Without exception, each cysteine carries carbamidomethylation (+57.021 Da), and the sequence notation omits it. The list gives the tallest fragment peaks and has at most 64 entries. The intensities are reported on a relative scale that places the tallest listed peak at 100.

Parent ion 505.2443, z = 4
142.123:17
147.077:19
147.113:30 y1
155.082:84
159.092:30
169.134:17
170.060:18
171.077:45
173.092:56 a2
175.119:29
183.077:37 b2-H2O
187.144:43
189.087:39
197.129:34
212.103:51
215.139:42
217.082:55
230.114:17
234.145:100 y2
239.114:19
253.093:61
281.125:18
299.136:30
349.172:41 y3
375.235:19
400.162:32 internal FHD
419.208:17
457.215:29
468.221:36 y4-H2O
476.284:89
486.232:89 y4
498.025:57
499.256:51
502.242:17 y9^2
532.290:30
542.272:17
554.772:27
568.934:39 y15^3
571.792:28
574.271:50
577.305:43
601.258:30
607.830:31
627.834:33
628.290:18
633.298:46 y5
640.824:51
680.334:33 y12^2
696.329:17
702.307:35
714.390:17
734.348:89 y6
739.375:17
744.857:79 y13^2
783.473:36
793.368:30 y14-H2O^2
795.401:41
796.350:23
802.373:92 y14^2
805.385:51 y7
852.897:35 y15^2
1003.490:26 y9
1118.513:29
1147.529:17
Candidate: EAITDEERAPTATFHDSK
Reliability: 0.99
Modifications: none | Monoisotopic mass: 2016.9389 Da | Precursor mass error: +4.6 ppm | Share of listed intensity explained: 39% | Source protein: WD repeat and FYVE domain-containing protein 2 (Wdfy2, Q8BUB4) | Protein positions: 349-366 | Species: Mus musculus | Measured neutral mass: 2016.948 Da | Order not fixed by the main ion series: E1-I3, E7-A9, P10-T11

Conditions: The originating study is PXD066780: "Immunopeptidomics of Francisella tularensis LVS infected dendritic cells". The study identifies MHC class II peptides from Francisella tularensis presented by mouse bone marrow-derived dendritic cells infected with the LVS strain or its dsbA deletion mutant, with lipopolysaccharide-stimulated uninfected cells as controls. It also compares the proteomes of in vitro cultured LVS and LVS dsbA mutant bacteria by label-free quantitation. The samples were not digested with a protease. Measurements were performed with Q Exactive as the instrument.